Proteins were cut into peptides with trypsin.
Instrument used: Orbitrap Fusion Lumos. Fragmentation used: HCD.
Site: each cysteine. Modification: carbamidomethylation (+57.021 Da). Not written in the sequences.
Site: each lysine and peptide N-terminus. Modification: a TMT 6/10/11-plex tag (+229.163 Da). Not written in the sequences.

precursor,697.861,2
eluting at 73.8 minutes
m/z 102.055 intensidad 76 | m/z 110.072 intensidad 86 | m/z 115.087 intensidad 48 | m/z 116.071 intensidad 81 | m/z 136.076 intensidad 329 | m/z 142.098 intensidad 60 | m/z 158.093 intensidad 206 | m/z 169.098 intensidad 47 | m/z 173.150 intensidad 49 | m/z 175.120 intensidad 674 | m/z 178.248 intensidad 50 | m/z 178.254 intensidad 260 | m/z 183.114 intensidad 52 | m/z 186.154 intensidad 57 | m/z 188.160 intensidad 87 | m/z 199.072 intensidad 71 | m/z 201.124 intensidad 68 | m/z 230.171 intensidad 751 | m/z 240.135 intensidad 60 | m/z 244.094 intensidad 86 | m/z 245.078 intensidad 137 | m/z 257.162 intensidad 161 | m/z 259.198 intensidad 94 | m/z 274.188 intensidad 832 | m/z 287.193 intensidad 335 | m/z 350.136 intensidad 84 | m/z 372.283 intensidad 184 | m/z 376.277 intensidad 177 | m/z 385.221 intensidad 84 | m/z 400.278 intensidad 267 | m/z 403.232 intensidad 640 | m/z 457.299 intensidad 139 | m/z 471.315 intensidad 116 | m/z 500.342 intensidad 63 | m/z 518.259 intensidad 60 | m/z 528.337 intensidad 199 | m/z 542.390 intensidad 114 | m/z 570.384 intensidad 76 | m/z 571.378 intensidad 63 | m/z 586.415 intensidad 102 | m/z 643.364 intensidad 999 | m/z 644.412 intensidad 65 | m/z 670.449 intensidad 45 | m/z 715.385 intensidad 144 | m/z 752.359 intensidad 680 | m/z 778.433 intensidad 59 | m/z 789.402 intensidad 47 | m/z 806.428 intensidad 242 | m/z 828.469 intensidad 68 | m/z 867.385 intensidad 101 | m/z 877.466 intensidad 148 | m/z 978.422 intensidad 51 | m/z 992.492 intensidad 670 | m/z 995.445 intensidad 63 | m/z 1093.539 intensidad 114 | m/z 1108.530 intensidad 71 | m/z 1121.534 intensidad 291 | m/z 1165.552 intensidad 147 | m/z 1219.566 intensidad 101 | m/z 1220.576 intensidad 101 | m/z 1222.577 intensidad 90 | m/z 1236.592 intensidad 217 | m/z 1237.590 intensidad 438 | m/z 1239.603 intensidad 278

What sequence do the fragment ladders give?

Precursor m/z 697.861 at 2+ works out to 1393.707 Da neutral mass.

y-ion series, C-terminus onward, starting at 19.018 (water plus a proton):
y1 175.120: +156.102 = R
y2 274.188: +99.068 = V
y3 403.232: +129.044 = E
y4 518.259: +115.027 = D
y6 752.359: +234.100 = a gap, perhaps A + Y, or F + S, or H + P
y7 867.385: +115.026 = D
y8 995.445: +128.060 = Q
y9 1108.530: +113.085 = L/I
From the end of the y ladder to the whole peptide (MH+): 286.18 = G with the terminal +229.16

We read the b series from the N-terminus, starting from a proton (1.007):
b1 287.193: +286.186 = G with the terminal +229.16
b2 400.278: +113.085 = L/I
b3 528.337: +128.059 = Q
b4 643.364: +115.027 = D
b5 806.428: +163.064 = Y
b6 877.466: +71.038 = A
b7 992.492: +115.026 = D
b8 1121.534: +129.042 = E
From: last b ion; to: whole peptide (MH+ - H2O); difference: 255.17 = a gap, perhaps R + V

This spectrum was matched to GLQDYADEVR, which has a computed mass of 1393.704 Da. Caveat: nothing in these steps tells L from I.

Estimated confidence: very high
Peak annotations: {"y1": 175.12, "y2": 274.19, "y3": 403.23, "y4": 518.26, "y6": 752.36, "y7": 867.39, "y8": 995.45, "y9": 1108.53, "b1": 287.19, "b2": 400.28, "b3": 528.34, "b4": 643.36, "b5": 806.43, "b6": 877.47, "b7": 992.49, "b8": 1121.53, "y1-NH3": 158.09, "y2-NH3": 257.16, "y3-H2O": 385.22, "y8-NH3": 978.42, "b5-NH3": 789.40, "a1": 259.20, "a2": 372.28, "a3": 500.34, "a5": 778.43, "a8": 1093.54, "QD internal": 244.09, "DE internal": 245.08, "DYA internal": 350.14, "imm E": 102.06, "imm Y": 136.08, "whole tag": 230.17}